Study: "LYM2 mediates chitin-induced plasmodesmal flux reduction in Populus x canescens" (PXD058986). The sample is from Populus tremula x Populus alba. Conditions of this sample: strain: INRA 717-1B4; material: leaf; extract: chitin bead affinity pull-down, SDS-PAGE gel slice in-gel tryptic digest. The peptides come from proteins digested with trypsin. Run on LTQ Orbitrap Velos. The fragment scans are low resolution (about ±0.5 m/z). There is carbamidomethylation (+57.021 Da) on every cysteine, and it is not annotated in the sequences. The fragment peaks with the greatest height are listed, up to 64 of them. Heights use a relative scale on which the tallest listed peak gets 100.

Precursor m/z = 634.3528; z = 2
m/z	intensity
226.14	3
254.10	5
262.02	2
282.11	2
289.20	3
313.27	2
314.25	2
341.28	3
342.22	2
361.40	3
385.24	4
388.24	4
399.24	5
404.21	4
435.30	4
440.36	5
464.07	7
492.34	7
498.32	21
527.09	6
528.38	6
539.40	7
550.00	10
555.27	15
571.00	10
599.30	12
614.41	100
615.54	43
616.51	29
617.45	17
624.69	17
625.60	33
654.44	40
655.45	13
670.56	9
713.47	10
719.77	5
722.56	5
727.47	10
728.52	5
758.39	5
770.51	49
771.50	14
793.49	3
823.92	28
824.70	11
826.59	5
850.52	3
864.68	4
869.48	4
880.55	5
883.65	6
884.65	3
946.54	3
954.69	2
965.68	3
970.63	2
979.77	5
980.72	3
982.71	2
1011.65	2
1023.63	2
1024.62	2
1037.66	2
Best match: unassigned
Measured neutral mass: 1266.691 Da